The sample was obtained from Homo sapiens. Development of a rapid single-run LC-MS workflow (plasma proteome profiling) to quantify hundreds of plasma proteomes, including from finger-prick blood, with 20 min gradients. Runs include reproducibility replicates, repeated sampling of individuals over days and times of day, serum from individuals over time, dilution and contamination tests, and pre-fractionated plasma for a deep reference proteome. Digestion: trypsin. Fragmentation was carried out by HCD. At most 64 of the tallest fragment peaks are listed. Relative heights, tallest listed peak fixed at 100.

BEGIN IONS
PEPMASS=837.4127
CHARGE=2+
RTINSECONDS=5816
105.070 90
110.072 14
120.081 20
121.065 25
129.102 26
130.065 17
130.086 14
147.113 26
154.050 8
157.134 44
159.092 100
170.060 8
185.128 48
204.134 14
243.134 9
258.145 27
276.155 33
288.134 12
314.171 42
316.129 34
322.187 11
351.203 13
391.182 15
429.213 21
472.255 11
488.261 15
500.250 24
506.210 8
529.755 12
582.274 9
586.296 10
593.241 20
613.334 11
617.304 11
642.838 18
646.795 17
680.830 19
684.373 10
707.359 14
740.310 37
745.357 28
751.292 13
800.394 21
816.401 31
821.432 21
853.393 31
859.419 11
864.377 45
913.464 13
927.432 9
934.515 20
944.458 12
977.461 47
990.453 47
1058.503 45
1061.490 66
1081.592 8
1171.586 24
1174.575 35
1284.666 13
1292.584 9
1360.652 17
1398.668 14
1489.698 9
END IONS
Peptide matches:
1) ALEWLAHIFSN(deam)DEK - very high, 99%
Calculated monoisotopic mass: 1672.8097 Da
Error: +0.7 ppm
Share of listed intensity explained: 62%
Cleavages seen: 12 of 13
Protein: Immunoglobulin heavy variable 2-26 (IGHV2-26, A0A0B4J1V2)
Species: Homo sapiens
Neutral mass: 1672.811 Da
Stretches of unproven order: A1-L2
Marked peaks: 110.072 -> H immonium | 120.081 -> F immonium | 129.102 -> y1-H2O | 130.086 -> y1-NH3 | 147.113 -> y1 | 157.134 -> a2 | 159.092 -> W immonium | 185.128 -> b2 | 243.134 -> internal LE | 258.145 -> y2-H2O | 276.155 -> y2 | 288.134 -> internal EW-CO | 314.171 -> b3 | 316.129 -> internal EW | 322.187 -> internal LAH | 391.182 -> y3 | 429.213 -> internal LEW | 472.255 -> a4 | 500.250 -> b4 | 506.210 -> y4 | 593.241 -> y5 | 613.334 -> b5 | 680.830 -> y11^2 | 684.373 -> b6 | 740.310 -> y6 | 745.357 -> y12^2 | 821.432 -> b7 | 853.393 -> y7 | 934.515 -> b8 | 990.453 -> y8 | 1061.490 -> y9 | 1081.592 -> b9 | 1174.575 -> y10 | 1360.652 -> y11 | 1398.668 -> b12 | 1489.698 -> y12